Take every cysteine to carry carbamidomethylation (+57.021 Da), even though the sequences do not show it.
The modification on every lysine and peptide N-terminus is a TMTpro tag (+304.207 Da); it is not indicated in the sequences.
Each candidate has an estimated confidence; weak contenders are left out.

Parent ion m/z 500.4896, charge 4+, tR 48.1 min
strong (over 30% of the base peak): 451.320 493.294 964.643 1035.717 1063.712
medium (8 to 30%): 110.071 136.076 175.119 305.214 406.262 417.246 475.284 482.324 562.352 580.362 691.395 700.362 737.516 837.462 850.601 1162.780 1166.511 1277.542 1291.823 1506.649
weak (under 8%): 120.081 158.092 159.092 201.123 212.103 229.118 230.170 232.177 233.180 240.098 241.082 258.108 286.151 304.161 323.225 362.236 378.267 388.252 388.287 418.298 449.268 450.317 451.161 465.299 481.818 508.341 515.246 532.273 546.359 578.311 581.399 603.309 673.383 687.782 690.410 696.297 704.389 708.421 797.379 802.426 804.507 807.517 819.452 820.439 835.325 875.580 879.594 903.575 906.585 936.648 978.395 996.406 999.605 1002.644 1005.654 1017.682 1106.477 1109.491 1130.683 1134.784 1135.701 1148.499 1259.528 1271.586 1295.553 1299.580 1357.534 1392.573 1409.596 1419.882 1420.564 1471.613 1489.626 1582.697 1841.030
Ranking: no confident match
Precursor neutral mass: 1997.929 Da

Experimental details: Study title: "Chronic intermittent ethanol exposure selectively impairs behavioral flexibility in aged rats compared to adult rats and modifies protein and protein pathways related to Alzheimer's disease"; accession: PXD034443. The biological source of the sample is Rattus norvegicus. Sample details: material: hippocampus; time: aged (70 weeks old at start); tmt mix: ethanol gavage and water gavage rats; fraction: 10. Protease for the digest: trypsin. For these measurements the instrument was Q Exactive HF.